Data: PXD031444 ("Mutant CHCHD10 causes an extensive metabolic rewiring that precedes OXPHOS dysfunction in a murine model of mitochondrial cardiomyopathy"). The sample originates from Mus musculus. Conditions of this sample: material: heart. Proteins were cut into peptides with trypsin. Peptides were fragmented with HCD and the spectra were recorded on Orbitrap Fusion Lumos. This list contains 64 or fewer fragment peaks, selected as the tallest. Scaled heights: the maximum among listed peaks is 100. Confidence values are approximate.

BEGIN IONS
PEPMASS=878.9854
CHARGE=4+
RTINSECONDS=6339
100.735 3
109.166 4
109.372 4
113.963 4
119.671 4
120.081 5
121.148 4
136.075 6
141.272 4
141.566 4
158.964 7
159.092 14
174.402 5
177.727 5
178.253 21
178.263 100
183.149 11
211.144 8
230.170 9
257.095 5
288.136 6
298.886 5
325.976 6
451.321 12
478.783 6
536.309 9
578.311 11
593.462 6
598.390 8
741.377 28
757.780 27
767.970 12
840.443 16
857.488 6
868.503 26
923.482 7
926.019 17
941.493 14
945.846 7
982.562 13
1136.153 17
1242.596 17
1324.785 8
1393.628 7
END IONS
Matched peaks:
- 1324.785: y8
- 767.970: y10 2+
- 868.503: y13 2+
- 926.019: y14 2+
- 982.562: y15 2+
- 1136.153: y18 2+
- 757.780: y18 3+
- 578.311: b3
- 741.377: b4
- 840.443: b5
- 941.493: b6
- 1242.596: b8
- 923.482: b6-H2O
- 183.149: int. PI-CO
- 211.144: int. PI
- 288.136: int. TW
- 536.309: int. PPIID
- 136.075: imm Y
- 159.092: imm W
Interpretation: [TMTpro]-DSAYVTWDPPIIDGGSPIINYVVEK[TMTpro]R [fairly high]
Formula: C149[13C]14H252N34[15N]4O47
Monoisotopic mass: 3511.8848 Da
Bonds covered: 10 of 25
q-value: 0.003
Source protein: Titin (Ttn, A2ASS6)
Location: 21590-21615
Observed mass: 3511.912 Da
Order not shown by the fragments: D1-A3, W7-D8, P9-I11, G14-S16, P17-I18, I19-R26